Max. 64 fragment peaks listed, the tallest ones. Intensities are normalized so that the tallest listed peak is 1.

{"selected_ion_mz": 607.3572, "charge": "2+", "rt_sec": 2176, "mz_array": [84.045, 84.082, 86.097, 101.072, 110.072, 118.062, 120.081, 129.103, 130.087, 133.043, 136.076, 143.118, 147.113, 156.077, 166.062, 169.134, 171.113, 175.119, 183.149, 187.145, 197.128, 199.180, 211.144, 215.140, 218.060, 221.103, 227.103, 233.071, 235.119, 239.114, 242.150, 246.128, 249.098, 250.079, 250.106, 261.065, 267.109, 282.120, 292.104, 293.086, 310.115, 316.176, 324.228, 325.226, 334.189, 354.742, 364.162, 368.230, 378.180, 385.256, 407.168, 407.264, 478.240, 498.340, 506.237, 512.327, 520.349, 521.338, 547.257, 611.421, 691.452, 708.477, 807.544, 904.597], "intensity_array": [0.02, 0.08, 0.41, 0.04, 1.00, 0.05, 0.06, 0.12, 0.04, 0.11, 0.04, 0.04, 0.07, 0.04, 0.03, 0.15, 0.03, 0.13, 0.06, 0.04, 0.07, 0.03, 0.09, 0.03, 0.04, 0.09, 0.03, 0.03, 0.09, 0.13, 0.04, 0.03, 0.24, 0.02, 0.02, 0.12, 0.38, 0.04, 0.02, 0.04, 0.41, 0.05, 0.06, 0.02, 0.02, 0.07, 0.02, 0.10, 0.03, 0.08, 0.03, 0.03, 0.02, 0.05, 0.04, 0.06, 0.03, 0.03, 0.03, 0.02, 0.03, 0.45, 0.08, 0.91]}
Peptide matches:
- [+43.0058]-EHPVPLLPIR (confident)
Theoretical neutral mass: 1212.6979 Da | Protein match: Hematopoietic lineage cell-specific protein (HCLS1, P14317) | Organism: Homo sapiens | Order taken from the database: P8-I9
Matched peaks: 84.045 (Imm-E-H2O), 86.097 (Imm-L/I), 110.072 (Imm-H), 169.134 (int(PV-CO)), 175.119 (y1), 183.149 (int(PL-CO)), 197.128 (int(PV)), 211.144 (int(PL)), 235.119 (int(HP)), 282.120 (a2), 292.104 (b2-H2O), 310.115 (b2), 324.228 (int(PLL)), 334.189 (int(HPV)), 354.742 (y6++), 368.230 (y3-NH3), 385.256 (y3), 407.168 (b3), 407.264 (int(PVPL)), 478.240 (a4), 498.340 (y4), 506.237 (b4), 520.349 (int(PVPLL)), 521.338 (y9++), 611.421 (y5), 691.452 (y6-NH3), 708.477 (y6), 807.544 (y7), 904.597 (y8)

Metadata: The specimen is from Homo sapiens. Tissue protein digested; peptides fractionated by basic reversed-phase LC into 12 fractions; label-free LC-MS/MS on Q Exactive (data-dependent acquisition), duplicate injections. Experimental condition: material: lung tissue; clinical group: lung squamous cell carcinoma tumor; method: label-free LC-MS/MS, Q Exactive, basic reversed-phase fractionation; fraction: bRPLC fraction 12. Digestion was done with trypsin. The peptide ions were fragmented by HCD.